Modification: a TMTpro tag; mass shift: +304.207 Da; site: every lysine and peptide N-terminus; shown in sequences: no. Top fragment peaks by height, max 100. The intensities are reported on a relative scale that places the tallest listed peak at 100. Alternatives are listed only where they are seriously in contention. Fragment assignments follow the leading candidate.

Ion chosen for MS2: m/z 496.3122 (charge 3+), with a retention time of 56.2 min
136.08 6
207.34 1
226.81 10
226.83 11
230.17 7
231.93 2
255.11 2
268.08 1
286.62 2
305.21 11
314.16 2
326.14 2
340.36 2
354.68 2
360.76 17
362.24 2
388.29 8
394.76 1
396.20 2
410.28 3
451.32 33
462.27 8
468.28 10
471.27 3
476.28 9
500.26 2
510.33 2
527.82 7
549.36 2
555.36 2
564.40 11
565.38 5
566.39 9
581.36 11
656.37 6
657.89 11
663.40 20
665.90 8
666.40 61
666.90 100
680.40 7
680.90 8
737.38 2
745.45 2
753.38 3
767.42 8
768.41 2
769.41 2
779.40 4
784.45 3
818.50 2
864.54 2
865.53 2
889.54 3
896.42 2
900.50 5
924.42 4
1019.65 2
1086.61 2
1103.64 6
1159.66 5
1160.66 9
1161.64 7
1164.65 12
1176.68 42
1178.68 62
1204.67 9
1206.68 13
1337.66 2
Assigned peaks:
ion	m/z
y1 +K	451.32
y2 +L	564.40
y3^2 +R	360.76
y6 +LAD	1019.65
y6^2	510.33
b1 +Y	468.28
b2 +L	581.36
b4 +AD	767.42
b5^2 +R	462.27
y4-NH3	818.50
y5-NH3	889.54
imm(Y)	136.08
intact tag	305.21
Proposed peptide: YLADRLK
Estimated confidence: fairly high, 95%
Competing matches: nothing close
Mods: only the fixed ones
Chemical formula: C56[13C]14H117N13[15N]4O17
Error: -1.1 ppm
Intensity explained: 19%
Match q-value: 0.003
Neutral mass: 1485.915 Da
Stretches of unproven order: A3-D4

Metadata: Protease for the digest: trypsin. What were the spectra measured on? Orbitrap Fusion Lumos.